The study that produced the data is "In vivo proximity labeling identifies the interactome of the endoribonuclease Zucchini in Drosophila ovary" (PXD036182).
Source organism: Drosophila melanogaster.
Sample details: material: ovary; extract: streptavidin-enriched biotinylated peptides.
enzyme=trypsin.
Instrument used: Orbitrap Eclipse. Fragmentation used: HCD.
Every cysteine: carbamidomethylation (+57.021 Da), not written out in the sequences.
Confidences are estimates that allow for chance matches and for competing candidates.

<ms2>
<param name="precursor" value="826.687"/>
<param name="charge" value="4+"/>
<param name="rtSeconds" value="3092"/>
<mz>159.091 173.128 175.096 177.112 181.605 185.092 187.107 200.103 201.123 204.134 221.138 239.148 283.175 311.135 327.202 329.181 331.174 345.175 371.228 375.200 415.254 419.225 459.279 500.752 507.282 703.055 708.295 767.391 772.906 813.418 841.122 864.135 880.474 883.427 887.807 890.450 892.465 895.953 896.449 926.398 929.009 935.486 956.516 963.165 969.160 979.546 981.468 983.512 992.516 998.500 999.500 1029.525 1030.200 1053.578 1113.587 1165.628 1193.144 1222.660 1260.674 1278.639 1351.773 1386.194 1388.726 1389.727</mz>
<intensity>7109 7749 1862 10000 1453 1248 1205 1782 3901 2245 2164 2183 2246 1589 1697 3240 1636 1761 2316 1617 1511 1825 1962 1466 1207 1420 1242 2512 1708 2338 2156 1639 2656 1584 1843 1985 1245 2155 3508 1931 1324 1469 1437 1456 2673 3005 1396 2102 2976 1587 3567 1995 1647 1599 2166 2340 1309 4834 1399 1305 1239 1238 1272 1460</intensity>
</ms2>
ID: SLQAQDAAGDQLHIALGTYKGSVVIYSLAEGK
Assignment confidence: 90%
Other possibilities: none
PTMs: none
Theoretical neutral mass: 3302.7147 Da
Backbone bonds with an ion: 13 of 31
Protein: RE25260p (CG2396, Q8SXT6)
Position in protein: 71-102
Taxon: Drosophila melanogaster
Precursor neutral mass: 3302.719 Da
Stretches of unproven order: S1-L2, A4-Q5, A8-L12, H13-T18, Y19-K20, S22-V23, Y26-E30, G31-K32
Fragment ions:
204.134: y2+ +GK
767.391: y7+
880.474: y8+ +I
979.546: y9+ +V
1165.628: y11+ +SV
1222.660: y12+ +G
1053.578: y20++
864.135: y25+++
887.807: y26+++ +A
1388.726: y27++ +D
992.516: y29+++ +AQ
201.123: b2+ +SL
329.181: b3+ +Q
895.953: b18++
187.107: y2-NH3+
173.128: a2+
200.103: internal AAG
896.449: b18++ M+1